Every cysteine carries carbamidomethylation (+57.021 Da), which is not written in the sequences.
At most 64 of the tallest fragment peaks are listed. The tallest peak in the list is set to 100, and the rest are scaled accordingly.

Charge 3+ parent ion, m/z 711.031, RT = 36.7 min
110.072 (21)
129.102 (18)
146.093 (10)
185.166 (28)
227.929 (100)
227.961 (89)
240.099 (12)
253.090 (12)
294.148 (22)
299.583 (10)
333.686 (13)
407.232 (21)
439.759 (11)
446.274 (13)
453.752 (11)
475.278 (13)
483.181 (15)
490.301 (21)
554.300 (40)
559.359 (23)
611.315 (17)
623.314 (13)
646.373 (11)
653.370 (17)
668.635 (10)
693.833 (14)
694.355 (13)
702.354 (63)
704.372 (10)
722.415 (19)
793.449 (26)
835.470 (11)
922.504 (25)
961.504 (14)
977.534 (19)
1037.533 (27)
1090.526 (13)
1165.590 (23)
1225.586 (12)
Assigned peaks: imm(H) 110.072, y1-H2O 129.102, a2 185.166, y2 294.148, y3 407.232, b8++ 453.752, y4-CH4SO 490.301, y4 554.300, b11++ 611.315, y5 653.370, b6-H2O 704.372, b7 835.470, y8-CH4SO 961.504, b9 977.534, y10 1225.586
Possible sequences:
1) LVHDKELAAEDEQVFLM[Oxidation]K [fairly high, 90%]
Chemical formula: C94H151N23O31S | Calculated mass: 2130.0667 Da | Bonds covered: 8 of 17 | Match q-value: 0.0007 | Precursor neutral mass: 2130.071 Da | Residues whose order the peaks leave open: L1-L7, E10-D11, E12-Q13, M17-K18
Apparently also in the isolation window: QQQDEAYLASLR [z=2] - y4 446.274, y5 559.359, y6 722.415, y8 922.504, y9 1037.533, y10 1165.590

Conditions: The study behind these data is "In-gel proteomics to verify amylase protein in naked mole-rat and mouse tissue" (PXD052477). The study's record names Mus musculus and Heterocephalus glaber. Recorded for this sample: extract: in-gel tryptic digest. Proteolysis was carried out with trypsin. MS instrument: Orbitrap Exploris 480 | fragmentation: HCD.